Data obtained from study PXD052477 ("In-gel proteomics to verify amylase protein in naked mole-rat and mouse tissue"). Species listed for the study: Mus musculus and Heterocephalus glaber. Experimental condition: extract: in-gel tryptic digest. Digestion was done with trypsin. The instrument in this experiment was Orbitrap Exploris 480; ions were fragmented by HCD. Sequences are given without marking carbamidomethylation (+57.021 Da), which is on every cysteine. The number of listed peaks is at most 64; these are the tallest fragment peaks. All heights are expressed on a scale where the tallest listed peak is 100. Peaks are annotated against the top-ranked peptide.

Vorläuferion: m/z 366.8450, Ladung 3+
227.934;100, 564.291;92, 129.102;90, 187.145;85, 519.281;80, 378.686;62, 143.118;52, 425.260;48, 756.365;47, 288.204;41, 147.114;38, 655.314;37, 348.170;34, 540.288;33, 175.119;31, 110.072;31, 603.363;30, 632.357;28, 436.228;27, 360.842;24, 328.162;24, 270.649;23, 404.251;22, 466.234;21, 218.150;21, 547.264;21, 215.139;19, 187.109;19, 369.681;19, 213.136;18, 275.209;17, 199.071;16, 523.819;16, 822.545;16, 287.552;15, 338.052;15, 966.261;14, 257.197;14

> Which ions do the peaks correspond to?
[(378.686, "y6^2"), (425.260, "y3"), (756.365, "y6"), (288.204, "y2"), (655.314, "y5"), (540.288, "y4"), (175.119, "y1"), (110.072, "immonium H"), (360.842, "p-H2O^3"), (328.162, "y5^2"), (270.649, "y4^2"), (369.681, "y6-H2O^2"), (213.136, "y3^2")]

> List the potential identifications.
QDVTDDHIR (0.99)

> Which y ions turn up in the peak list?
y1, y2, y3, y4, y5 and y6.

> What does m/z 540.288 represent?
m/z 540.288, ion y4, the last 4 residues (DHIR), charge 1+.

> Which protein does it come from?
Flavin reductase (NADPH) (Blvrb, Q923D2, Mus musculus), residues 126 to 134 (shared; other genes: 2).